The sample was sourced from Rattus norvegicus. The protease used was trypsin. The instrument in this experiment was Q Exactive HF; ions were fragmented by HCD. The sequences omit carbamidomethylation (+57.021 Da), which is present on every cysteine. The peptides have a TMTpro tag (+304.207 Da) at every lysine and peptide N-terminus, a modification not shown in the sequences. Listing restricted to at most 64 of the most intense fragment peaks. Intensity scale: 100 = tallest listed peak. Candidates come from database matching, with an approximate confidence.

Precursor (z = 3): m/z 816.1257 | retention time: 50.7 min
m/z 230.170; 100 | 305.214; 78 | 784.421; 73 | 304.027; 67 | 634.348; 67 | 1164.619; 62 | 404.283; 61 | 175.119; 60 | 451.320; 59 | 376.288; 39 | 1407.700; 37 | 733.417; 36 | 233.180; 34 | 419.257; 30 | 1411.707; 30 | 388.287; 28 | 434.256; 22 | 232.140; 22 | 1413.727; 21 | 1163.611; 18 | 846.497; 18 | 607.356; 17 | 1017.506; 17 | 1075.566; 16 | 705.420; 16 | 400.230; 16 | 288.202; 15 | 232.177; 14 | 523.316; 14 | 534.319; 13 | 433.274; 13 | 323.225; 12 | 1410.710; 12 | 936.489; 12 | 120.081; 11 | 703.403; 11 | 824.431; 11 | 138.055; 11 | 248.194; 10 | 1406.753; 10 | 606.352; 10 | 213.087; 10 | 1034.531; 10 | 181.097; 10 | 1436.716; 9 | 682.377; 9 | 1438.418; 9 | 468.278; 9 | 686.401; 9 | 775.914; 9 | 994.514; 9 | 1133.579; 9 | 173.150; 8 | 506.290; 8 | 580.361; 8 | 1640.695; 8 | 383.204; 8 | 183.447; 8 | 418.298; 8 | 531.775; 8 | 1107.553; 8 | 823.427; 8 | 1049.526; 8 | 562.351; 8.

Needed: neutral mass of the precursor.
2445.355 Da, from (m/z − 1.00728) × 3.

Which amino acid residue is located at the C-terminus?
K, lysine.

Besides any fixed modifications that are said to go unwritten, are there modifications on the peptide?
No, none to report.

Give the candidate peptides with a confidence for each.
NSQVLNDEETEKK
Reliability: 0.95

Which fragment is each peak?
451.320 y1, 686.401 y6^2, 419.257 b1, 506.290 b2, 634.348 b3, 733.417 b4, 846.497 b5, 1075.566 b7, 606.352 a3, 705.420 a4, 305.214 tag ion

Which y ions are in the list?
y1 and y6.

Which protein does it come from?
Transmembrane protein 176B (Tmem176b, Q925D4), residues 231 to 243.

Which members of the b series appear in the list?
b1, b2, b3, b4, b5 and b7.